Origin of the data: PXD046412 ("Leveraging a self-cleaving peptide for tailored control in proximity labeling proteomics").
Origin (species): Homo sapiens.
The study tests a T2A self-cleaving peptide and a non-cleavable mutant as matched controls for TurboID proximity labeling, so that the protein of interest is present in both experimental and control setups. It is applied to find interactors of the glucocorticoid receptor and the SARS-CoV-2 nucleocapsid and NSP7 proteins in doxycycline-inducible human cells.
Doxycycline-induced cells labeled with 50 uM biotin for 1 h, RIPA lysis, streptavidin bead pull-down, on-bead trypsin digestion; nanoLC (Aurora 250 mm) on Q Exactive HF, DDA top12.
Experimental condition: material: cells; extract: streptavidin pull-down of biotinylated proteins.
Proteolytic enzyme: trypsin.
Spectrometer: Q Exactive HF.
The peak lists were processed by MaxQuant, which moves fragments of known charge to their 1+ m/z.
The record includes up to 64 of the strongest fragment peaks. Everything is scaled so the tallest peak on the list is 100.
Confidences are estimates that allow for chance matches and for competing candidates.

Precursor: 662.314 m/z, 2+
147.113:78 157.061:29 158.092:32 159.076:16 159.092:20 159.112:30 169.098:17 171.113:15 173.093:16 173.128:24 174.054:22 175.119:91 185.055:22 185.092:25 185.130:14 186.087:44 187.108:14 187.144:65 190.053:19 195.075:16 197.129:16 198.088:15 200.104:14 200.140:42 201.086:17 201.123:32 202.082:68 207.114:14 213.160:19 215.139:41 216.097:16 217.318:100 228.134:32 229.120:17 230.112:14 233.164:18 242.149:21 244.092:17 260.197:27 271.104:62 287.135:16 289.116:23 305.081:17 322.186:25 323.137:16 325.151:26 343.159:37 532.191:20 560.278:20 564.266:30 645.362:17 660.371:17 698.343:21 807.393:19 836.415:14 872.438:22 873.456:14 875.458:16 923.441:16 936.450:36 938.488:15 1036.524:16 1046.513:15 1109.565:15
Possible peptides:
1. SNSVEM(+15.99)DWVLK (0.99)
Chemical formula: C57H90N14O20S; Theoretical neutral mass: 1322.6177 Da; Intensity explained: 21%; From protein: Heterogeneous nuclear ribonucleoprotein H2 (HNRNPH2, P55795); Residues: 88-98
Annotated peaks: {"147.113": "y1+", "260.197": "y2+", "660.371": "y5+", "936.450": "y7+", "202.082": "b2+", "289.116": "b3+", "185.055": "b2-NH3+", "271.104": "b3-H2O+", "159.092": "Imm-W"}